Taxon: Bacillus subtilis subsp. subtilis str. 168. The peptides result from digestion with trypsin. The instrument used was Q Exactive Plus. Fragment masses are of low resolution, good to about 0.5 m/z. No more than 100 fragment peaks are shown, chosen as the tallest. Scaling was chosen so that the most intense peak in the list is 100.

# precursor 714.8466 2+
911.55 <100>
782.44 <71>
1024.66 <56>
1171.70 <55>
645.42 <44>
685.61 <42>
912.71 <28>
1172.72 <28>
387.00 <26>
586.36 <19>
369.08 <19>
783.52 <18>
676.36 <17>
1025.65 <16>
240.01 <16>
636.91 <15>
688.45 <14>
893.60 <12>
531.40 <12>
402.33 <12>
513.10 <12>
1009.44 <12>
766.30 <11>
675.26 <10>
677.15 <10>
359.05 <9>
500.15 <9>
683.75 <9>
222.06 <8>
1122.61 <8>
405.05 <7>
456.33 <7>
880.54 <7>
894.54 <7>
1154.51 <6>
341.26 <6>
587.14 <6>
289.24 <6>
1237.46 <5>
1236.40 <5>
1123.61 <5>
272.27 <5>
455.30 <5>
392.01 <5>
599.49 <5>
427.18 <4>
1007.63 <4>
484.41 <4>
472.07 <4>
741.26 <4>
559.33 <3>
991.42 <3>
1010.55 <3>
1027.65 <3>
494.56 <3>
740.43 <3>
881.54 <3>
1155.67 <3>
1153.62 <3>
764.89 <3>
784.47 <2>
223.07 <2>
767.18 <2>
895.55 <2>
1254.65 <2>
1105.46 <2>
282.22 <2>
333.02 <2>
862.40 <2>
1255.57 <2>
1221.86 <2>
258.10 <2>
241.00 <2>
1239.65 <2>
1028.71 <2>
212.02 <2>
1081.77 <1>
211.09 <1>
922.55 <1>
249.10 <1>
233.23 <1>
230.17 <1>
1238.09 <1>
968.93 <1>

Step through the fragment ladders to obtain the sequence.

From precursor m/z 714.8466 and charge 2+, the neutral mass comes to 1427.679 Da.

Stepping through the y ions from the C-terminus, beginning from water plus a proton (19.018):
y2 289.24: +270.22 = possibly N + R
y3 402.33: +113.09 = L/I
y4 531.40: +129.07 = E
y5 645.42: +114.02 = N
y6 782.44: +137.02 = H
y7 911.55: +129.11 = E
y8 1024.66: +113.11 = L/I
y9 1171.70: +147.04 = F
MH+ exceeds the last y ion by 256.99, corresponding to possibly A + W, or C(+57.02) + P, or E + K/Q, or R + T

In the b series, reading runs from the N-terminus and begins at a proton (1.007):
b? 784.47: +783.46 = residues not identified by this step
b? 1027.65: +243.18 = possibly D + K/Q, or E + N, or G + W, or R + S
b? 1254.65: +227.00 = possibly A + R, or K/Q + V, or L/I + N
Beyond the last b ion, up to the whole peptide (MH+, less water): 156.03 = R

From b 1254.65, y 289.24 and the neutral mass: 114.20 = N

Combined: (256.99 Da)FLEHNELNR. These steps give only the mass of each gap. L = Leu or Ile.

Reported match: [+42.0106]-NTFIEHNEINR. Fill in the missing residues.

[+42.0106]-NT accounts for the 256.99 gap (calc. 257.101).
Calculated mass 1427.679 Da; observed 1427.679 Da.

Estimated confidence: fairly high
Assignments: 289.24 -> y2 | 402.33 -> y3 | 531.40 -> y4 | 645.42 -> y5 | 782.44 -> y6 | 911.55 -> y7 | 456.33 -> y7^2+ | 1024.66 -> y8 | 513.10 -> y8^2+ | 1171.70 -> y9 | 586.36 -> y9^2+ | 636.91 -> y10^2+ | 784.47 -> b6 | 1027.65 -> b8 | 1254.65 -> b10 | 272.27 -> y2-17 | 893.60 -> y7-18 | 1007.63 -> y8-17 | 1153.62 -> y9-18 | 880.54 -> b7-18 | 1122.61 -> b9-18 | 230.17 -> a2 | 783.52 -> y6 isotope | 912.71 -> y7 isotope | 1025.65 -> y8 isotope | 1028.71 -> b8 isotope | 1172.72 -> y9 isotope | 1255.57 -> b10 isotope